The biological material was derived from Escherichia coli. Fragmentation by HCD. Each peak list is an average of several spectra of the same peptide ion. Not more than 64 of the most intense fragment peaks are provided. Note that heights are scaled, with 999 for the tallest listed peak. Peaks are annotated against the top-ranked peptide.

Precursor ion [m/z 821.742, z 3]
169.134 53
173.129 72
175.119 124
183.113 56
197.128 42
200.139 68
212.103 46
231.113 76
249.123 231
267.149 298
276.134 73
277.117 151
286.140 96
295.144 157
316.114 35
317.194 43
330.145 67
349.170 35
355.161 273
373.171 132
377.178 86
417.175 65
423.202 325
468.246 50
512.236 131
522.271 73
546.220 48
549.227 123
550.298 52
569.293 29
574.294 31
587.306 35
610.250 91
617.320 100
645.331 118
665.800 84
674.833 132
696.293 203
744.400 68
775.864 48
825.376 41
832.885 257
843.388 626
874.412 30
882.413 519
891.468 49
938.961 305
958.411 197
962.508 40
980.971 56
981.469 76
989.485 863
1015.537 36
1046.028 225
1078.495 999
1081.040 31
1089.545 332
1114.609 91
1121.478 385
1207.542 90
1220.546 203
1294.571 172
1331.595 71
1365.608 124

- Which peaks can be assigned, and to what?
  175.119 is y1 +R, 317.194 is y3 +AA, 574.294 is y5 +QE, 645.331 is y6 +A, 744.400 is y7 +V, 891.468 is y8 +F, 962.508 is y9 +A, 617.320 is y11(2+) +RD, 674.833 is y12(2+) +D, 775.864 is y14(2+) +SD, 832.885 is y15(2+) +N, 882.413 is y16(2+) +V, 938.961 is y17(2+) +L, 989.485 is y18(2+) +T, 1046.028 is y19(2+) +I, 1089.545 is y20(2+) +S, 286.140 is b3 +GDI, 373.171 is b4 +S, 587.306 is b6 +IT, 980.971 is y18-NH3(2+), 1081.040 is y20-NH3(2+), 355.161 is b4-H2O, 468.246 is b5-H2O, 569.293 is b6-H2O, 981.469 is y18-NH3(2+) iso1

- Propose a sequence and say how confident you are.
  GDISITLVNSDDRDAFVAQEAAR
ID confidence: 0.99

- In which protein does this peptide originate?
  Putative oxidoreductase YgfK (ygfK, Q46811), residues 875 to 897.

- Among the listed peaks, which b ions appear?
  b3, b4 and b6.

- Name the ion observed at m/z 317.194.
  m/z 317.194 = y3; the last 3 residues (AAR), charge 1+.

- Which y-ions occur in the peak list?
  y1, y3, y5, y6, y7, y8, y9, y11, y12, y14, y15, y16, y17, y18, y19 and y20.